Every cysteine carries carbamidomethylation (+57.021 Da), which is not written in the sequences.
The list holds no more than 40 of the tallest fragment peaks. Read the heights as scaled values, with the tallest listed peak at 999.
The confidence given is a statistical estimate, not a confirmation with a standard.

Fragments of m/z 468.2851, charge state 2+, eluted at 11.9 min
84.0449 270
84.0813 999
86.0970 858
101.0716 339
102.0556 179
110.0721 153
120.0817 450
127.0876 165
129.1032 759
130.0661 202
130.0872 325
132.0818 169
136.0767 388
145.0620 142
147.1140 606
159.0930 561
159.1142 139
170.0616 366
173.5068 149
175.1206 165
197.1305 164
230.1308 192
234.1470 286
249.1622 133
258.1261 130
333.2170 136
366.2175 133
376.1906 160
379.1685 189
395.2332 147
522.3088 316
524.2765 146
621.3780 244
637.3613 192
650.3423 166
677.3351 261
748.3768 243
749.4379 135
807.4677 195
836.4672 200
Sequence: KDIFVVSK
Conf.: 99%
Modifications: none
Theoretical neutral mass: 934.5488 Da
Intensity explained: 44%
Bonds covered: 4 of 7
Annotated peaks: {"K-NH3 immonium": 84.0813, "L/I immonium": 86.0970, "y1-H2O": 129.1032, "y1": 147.1140, "F immonium": 120.0817, "y1-NH3": 130.0872, "y2": 234.1470, "y7": 807.4677, "DIF internal": 376.1906, "b7++": 395.2332, "y3": 333.2170}

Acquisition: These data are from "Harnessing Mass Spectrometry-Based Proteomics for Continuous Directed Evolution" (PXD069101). This sample is of Saccharomyces cerevisiae origin. Yeast OrthoRep populations carrying the Arabidopsis methionine synthases AtMS1 or AtMS2 were continuously evolved under rising selenomethionine in methionine-free medium. Label-free untargeted proteomics compared evolved with unevolved (starter) populations of each enzyme to assess target enzyme abundance and host methionine metabolic adaptation. Recorded for this sample: method: nano C18 LC, Orbitrap Fusion DDA, label-free. Digestion: trypsin. Peptides were fragmented with HCD.